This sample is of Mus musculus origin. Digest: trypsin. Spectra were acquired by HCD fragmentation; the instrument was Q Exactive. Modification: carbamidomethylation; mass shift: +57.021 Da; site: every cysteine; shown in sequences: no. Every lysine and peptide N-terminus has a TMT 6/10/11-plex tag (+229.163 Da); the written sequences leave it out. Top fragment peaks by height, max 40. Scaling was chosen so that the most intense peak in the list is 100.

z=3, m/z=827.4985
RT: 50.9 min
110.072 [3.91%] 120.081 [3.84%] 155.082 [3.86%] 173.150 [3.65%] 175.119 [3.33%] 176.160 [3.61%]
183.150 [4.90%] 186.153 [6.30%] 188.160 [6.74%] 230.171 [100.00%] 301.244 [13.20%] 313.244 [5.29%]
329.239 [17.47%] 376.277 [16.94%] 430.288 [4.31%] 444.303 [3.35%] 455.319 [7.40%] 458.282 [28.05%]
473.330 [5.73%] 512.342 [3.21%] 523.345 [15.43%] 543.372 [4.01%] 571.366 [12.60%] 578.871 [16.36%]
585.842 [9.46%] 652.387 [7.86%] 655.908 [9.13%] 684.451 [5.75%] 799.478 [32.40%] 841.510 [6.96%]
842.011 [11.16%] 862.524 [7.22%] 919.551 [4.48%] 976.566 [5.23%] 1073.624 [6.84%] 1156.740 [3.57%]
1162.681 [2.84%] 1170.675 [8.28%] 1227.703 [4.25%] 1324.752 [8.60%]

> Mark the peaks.
y1 +K	376.28
y2 +F	523.35
y3 +E	652.39
y5 +PI	862.52
y6 +G	919.55
y7 +G	976.57
y8 +P	1073.62
y9 +P	1170.68
y9++	585.84
y10 +G	1227.70
y11 +P	1324.75
y12++ +K	841.51
b1 +V	329.24
b2 +Q[+0.9840]	458.28
b3 +I	571.37
b4 +L	684.45
b5 +D	799.48
b6 +K	1156.74
b6++	578.87
b8++ +PG	655.91
a1	301.24
a2	430.29
a3	543.37
int(PG)	155.08
int(KP)	455.32
int(KPG)	512.34
immonium F	120.08
cleaved tag	230.17
y12++ isotope	842.01

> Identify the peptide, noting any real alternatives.
VQ[+0.9840]ILDKPGPPGGPIEFK
P(correct): 0.99
Lower-ranked matches: -

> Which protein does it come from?
Titin (Ttn, A2ASS6), residues 28749 to 28765.

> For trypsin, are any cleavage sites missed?
Missed sites: 0.

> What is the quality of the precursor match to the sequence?
+3.1 ppm, based on a calculated m/z of 827.4959.

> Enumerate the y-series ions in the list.
y1, y2, y3, y5, y6, y7, y8, y9, y10, y11 and y12.